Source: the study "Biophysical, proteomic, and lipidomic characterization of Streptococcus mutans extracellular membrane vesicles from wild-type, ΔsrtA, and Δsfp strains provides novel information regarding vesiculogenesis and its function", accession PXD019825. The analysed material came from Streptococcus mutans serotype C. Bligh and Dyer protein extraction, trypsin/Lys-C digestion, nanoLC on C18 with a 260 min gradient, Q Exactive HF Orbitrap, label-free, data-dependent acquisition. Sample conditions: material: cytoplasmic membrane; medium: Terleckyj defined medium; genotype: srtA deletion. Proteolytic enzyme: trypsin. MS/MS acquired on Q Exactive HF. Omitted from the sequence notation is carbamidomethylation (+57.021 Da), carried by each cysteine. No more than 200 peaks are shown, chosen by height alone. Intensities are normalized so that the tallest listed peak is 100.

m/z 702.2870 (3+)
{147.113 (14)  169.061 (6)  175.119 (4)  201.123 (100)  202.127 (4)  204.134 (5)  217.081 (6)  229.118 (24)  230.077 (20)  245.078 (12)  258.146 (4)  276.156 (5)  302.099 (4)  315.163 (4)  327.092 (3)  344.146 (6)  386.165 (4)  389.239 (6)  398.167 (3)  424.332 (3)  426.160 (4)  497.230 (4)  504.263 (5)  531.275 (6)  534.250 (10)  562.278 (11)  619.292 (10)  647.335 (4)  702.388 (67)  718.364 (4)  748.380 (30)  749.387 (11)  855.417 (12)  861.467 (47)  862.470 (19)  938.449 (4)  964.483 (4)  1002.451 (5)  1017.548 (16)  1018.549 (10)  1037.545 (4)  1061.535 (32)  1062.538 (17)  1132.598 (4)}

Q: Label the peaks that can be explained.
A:
| m/z | ion |
|---|---|
| 147.11 | y1 |
| 276.16 | y2 |
| 389.24 | y3 |
| 504.26 | y4 |
| 619.29 | y5 |
| 718.36 | y6 |
| 855.42 | y7 |
| 1002.45 | y8 |
| 229.12 | b2 |
| 344.15 | b3 |
| 258.15 | y2-H2O |
| 201.12 | a2 |
| 217.08 | internal-DE-CO |
| 245.08 | internal-DE |
| 302.10 | internal-DEG |
| 202.13 | a2 iso1 |

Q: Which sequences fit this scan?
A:
1. DLDEGEDDDVM[+15.9949]HVDDLEK: 99%